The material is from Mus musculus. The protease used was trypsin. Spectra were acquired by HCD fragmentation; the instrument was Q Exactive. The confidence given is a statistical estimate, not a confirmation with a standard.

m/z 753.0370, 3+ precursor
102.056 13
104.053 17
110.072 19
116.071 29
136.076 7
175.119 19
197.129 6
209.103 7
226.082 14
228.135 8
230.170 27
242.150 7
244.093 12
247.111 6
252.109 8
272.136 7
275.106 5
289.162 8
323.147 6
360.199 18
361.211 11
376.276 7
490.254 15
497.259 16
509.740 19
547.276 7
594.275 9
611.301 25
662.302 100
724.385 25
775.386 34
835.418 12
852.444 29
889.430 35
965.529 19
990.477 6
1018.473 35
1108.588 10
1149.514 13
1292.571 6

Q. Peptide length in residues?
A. Residue count: 17.

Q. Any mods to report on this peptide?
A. Yes, the following: a TMT 6/10/11-plex tag on the N-terminus and methylation on E9.

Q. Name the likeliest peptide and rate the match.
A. [TMT6plex]-MEGDLNEME[Methyl]IQLNHANR
Confidence in the match: high, 90%

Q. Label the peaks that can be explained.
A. 662.302 is b4 | 1018.473 is b7 | 889.430 is b6 | 775.386 is b5 | 852.444 is y7 | 230.170 is intact tag | 611.301 is y5 | 724.385 is y6 | 110.072 is immonium H | 965.529 is y8 | 175.119 is y1 | 360.199 is y3 | 104.053 is immonium M | 497.259 is y4 | 490.254 is b2 | 226.082 is internal NE-H2O | 1149.514 is b8 | 102.056 is immonium E | 835.418 is y7-NH3 | 244.093 is internal NE | 361.211 is b1 | 1108.588 is y9 | 594.275 is y5-NH3 | 289.162 is y2 | 252.109 is internal NH | 228.135 is internal LN | 242.150 is internal IQ | 547.276 is b3 | 209.103 is internal HA | 272.136 is y2-NH3 | 990.477 is a7 | 323.147 is internal NHA | 1292.571 is b9 | 247.111 is internal ME[Methyl]-CO | 275.106 is internal ME[Methyl]

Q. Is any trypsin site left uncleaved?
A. No missed sites.

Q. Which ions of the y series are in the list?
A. y1, y2, y3, y4, y5, y6, y7, y8 and y9.

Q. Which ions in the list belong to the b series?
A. b1, b2, b3, b4, b5, b6, b7, b8 and b9.